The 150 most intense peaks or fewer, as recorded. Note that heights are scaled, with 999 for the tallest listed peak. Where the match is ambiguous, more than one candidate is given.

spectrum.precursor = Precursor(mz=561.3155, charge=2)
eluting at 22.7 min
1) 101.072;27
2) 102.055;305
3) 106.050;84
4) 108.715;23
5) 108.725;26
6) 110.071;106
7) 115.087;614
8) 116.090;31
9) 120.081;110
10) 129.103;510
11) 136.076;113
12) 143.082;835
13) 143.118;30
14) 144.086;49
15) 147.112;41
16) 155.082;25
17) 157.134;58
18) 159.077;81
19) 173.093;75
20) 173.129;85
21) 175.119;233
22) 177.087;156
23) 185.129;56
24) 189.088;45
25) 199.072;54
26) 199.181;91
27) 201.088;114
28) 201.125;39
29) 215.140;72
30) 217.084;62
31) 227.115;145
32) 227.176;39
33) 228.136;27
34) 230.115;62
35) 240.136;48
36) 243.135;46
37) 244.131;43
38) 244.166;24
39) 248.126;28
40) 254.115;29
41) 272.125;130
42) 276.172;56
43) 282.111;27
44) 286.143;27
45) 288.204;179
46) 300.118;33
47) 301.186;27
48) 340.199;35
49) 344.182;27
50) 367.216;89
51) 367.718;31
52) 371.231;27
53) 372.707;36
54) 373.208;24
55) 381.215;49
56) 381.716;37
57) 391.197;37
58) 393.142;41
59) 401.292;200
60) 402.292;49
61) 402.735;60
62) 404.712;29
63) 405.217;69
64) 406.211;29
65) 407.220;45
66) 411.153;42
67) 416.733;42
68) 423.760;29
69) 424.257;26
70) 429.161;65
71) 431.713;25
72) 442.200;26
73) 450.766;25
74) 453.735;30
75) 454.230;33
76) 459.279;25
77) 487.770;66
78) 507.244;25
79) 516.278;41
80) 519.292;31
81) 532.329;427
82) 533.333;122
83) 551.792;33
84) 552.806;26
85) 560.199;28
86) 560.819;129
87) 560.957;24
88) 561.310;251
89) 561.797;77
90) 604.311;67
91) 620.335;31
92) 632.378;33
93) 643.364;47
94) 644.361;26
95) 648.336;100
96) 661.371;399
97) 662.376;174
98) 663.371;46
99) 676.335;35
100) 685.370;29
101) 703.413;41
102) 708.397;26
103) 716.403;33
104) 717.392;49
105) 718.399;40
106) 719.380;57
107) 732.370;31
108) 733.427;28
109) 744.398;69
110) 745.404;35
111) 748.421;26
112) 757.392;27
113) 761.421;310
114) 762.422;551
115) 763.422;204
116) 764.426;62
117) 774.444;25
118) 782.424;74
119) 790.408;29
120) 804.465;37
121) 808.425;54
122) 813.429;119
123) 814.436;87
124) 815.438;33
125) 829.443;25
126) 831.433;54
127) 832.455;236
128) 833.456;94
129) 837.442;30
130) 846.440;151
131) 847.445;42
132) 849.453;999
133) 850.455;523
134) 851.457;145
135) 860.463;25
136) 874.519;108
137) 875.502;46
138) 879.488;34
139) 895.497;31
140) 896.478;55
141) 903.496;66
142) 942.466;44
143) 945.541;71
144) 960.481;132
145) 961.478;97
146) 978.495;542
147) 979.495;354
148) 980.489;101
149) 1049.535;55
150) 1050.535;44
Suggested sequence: IEKYNIIAAS (prob. 75%); alternatively something unlisted (prob. 25%)
Identified fragments:
102.055,imm(E)
106.050,y1
136.076,imm(Y)
159.077,y2-18
177.087,y2
215.140,a2
230.115,y3-18
243.135,b2
248.126,y3
371.231,b3
381.215,b6^2+
381.716,b6^2+ iso1
516.278,b4-18
552.806,prec-17^2+
648.336,b5
733.427,a6
744.398,b6-17
745.404,b6-17 iso1
761.421,b6
879.488,y8
945.541,b8

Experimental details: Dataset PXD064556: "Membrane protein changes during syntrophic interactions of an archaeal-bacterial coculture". The study covers Nitratidesulfovibrio vulgaris str. Hildenborough and Methanococcus maripaludis S2. Recorded for this sample: treatment: monoculture; material: whole cells; medium: CCMA medium, anaerobic, 37 °C; time: stationary phase. The proteins had been digested by trypsin. Spectra from Orbitrap Exploris 480, fragmentation method HCD.